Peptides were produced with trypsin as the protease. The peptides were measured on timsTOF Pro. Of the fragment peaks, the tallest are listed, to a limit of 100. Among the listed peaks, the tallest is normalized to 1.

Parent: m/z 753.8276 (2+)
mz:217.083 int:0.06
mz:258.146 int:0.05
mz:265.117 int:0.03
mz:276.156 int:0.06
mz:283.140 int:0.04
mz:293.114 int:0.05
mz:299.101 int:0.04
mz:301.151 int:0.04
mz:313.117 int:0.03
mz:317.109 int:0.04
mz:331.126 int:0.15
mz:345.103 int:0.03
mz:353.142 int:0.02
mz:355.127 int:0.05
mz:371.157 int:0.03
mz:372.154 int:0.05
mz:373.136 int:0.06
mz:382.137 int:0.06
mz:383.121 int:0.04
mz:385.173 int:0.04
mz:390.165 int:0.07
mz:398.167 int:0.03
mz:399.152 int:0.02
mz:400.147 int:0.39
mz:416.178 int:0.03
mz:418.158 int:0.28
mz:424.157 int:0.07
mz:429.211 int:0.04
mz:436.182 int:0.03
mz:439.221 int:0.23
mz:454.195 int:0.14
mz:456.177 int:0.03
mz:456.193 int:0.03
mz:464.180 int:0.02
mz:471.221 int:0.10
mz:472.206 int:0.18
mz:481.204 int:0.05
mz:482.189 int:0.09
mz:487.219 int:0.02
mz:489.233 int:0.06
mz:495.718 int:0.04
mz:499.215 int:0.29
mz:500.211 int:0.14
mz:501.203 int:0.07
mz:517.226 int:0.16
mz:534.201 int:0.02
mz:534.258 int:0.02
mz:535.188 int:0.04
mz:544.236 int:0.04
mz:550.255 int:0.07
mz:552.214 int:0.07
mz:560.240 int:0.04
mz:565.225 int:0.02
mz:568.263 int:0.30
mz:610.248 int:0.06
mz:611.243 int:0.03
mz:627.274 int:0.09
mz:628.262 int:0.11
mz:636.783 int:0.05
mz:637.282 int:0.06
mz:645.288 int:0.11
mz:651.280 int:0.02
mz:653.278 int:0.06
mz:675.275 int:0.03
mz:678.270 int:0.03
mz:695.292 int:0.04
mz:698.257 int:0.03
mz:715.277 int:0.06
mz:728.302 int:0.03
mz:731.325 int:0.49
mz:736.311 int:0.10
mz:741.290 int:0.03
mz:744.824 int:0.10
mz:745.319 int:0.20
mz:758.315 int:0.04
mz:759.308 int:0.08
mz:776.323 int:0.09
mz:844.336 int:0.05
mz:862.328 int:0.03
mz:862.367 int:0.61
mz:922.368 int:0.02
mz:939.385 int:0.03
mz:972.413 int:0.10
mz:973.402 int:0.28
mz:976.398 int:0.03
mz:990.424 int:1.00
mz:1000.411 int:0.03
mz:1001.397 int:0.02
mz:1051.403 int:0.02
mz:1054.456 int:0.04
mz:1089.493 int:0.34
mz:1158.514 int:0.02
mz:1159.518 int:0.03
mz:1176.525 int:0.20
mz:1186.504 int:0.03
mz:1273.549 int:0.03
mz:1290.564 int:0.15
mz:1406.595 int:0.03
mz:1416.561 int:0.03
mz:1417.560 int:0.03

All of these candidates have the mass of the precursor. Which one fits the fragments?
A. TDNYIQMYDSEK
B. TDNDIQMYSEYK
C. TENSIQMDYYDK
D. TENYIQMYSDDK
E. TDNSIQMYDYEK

Pick E, TDNSIQMYDYEK. Totals of matched b and y ions: 5 for A, 5 for B, 0 for C, 2 for D and 9 for E.

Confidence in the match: confident, 99%
Peak assignments: 217.083 = b2; 258.146 = y2-18; 276.156 = y2; 299.101 = int(DNS-18); 313.117 = b3-18; 317.109 = int(DNS); 331.126 = b3; 390.165 = a4; 400.147 = b4-18; 418.158 = b4; 439.221 = y3; 636.783 = y10-18(2+); 637.282 = y10-17(2+); 744.824 = precursor-18(2+); 745.319 = precursor-17(2+); 976.398 = y7; 1051.403 = b9-17; 1089.493 = y8; 1158.514 = y9-18; 1159.518 = y9-17; 1176.525 = y9; 1273.549 = y10-17; 1290.564 = y10